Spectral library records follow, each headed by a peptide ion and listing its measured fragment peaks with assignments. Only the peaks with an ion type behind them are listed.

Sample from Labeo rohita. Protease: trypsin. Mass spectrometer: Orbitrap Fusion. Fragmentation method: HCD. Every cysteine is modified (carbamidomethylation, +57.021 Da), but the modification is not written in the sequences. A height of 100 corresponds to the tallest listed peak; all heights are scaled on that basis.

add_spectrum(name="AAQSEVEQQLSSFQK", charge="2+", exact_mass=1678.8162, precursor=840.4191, mz=np.array([101.070, 115.085, 120.080, 129.101, 130.085, 143.080, 147.112, 271.138, 509.270, 596.300, 709.388, 948.464, 1094.533, 1193.602, 1409.670]), intensity=np.array([66, 36, 59, 60, 22, 33, 34, 34, 41, 58, 45, 68, 100, 94, 81]), ion=["immonium Q", "a2", "immonium F", "y1-H2O", "y1-NH3", "b2", "y1", "b3", "y4", "y5", "y6", "y8-NH3", "y9", "y10", "y12"])
Certainty: confident

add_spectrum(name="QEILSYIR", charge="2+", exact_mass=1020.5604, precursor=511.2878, mz=np.array([101.070, 102.054, 136.075, 158.091, 173.127, 175.118, 199.179, 201.122, 223.106, 227.174, 230.112, 240.096, 241.080, 251.100, 258.107, 271.174, 288.201, 346.175, 353.180, 354.165, 364.184, 371.189, 451.263, 466.262, 502.279, 521.269, 538.294, 553.293, 633.365, 651.377, 716.357, 747.436, 764.459, 893.500]), intensity=np.array([4, 2, 9, 3, 7, 25, 7, 6, 2, 3, 18, 38, 12, 2, 20, 8, 8, 2, 12, 15, 3, 6, 22, 4, 84, 4, 100, 3, 5, 95, 2, 2, 71, 13]), ion=["a1", "immonium E", "immonium Y", "y1-NH3", "internal-LS-CO", "y1", "internal-IL-CO", "internal-LS", "internal-SY-CO", "internal-IL", "a2", "b2-H2O", "b2-NH3", "internal-SY", "b2", "y2-NH3", "y2", "internal-LSY-H2O", "b3-H2O", "b3-NH3", "internal-LSY", "b3", "y3", "b4-H2O", "parent-H2O++", "y4-NH3", "y4", "b5-H2O", "y5-H2O", "y5", "b6-H2O", "y6-NH3", "y6", "y7"])
Certainty: confident

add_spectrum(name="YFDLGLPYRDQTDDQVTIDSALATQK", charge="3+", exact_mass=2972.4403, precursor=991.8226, mz=np.array([120.079, 129.101, 136.074, 147.112, 258.141, 275.170, 283.142, 286.138, 311.135, 376.217, 399.220, 426.163, 447.252, 596.267, 631.380, 681.355, 709.349, 718.401, 833.423, 914.408, 946.515, 1047.560, 1124.536, 1133.045, 1146.629, 1218.100, 1257.649, 1274.648, 1332.149]), intensity=np.array([25, 11, 67, 16, 12, 12, 58, 16, 27, 31, 11, 92, 28, 30, 13, 15, 29, 30, 61, 15, 43, 100, 20, 91, 36, 51, 12, 24, 20]), ion=["immonium F", "y1-H2O", "immonium Y", "y1", "y2-NH3", "y2", "a2", "internal-DLG", "b2", "y3", "internal-DLGL", "b3", "y4", "b5", "y6", "a6", "b6", "y7", "y8", "b15++", "y9", "y10", "y20-NH3++", "y20++", "y11", "y22++", "y12-NH3", "y23++", "y24++"])
Certainty: confident

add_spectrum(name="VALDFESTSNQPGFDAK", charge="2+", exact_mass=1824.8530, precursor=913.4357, mz=np.array([120.080, 129.101, 143.116, 147.112, 171.111, 218.148, 300.152, 333.175, 376.186, 634.314, 762.359, 963.443, 1064.491, 1151.535, 1280.549]), intensity=np.array([21, 20, 27, 13, 24, 16, 11, 24, 17, 100, 22, 26, 24, 45, 20]), ion=["immonium F", "y1-H2O", "a2", "y1", "b2", "y2", "internal-ALD", "y3", "internal-LDF", "y6", "b7", "y9", "b10", "y11", "y12"])
Certainty: confident

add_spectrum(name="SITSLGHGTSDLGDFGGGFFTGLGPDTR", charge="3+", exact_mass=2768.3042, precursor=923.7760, mz=np.array([110.070, 120.080, 173.128, 175.118, 201.123, 262.118, 276.166, 302.171, 319.140, 371.193, 488.247, 545.269, 658.351, 671.315, 715.375, 816.422, 830.387, 830.888, 854.435, 963.491, 1056.500, 1110.563, 1167.583, 1169.582, 1224.604, 1281.625, 1341.631, 1659.771, 1660.761]), intensity=np.array([9, 97, 44, 16, 23, 9, 92, 8, 9, 9, 25, 100, 22, 10, 80, 98, 13, 15, 8, 85, 29, 24, 24, 24, 24, 41, 38, 7, 9]), ion=["immonium H", "immonium F", "a2", "y1", "b2", "internal-FGG", "y2", "b3", "internal-FGGG", "b4-H2O", "y4", "y5", "y6", "b14++", "y7", "y8", "b18++", "b18++ isotope", "b9", "y9", "b11", "y10", "y11", "b12", "y12", "y13", "b14", "b18", "b18 isotope"])
Certainty: confident

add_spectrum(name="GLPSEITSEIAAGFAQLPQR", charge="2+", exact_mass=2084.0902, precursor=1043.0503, mz=np.array([120.079, 296.122, 314.132, 400.227, 427.215, 484.232, 513.310, 528.260, 712.404, 916.491, 987.527, 1058.566, 1171.644, 1387.725, 1488.762]), intensity=np.array([21, 31, 45, 62, 32, 19, 15, 17, 34, 80, 69, 100, 36, 28, 65]), ion=["immonium F", "internal-PSE-H2O", "internal-PSE", "y3", "internal-LPSE", "b5", "y4", "internal-PSEIT", "y6", "y8", "y9", "y10", "y11", "y13", "y14"])
Certainty: confident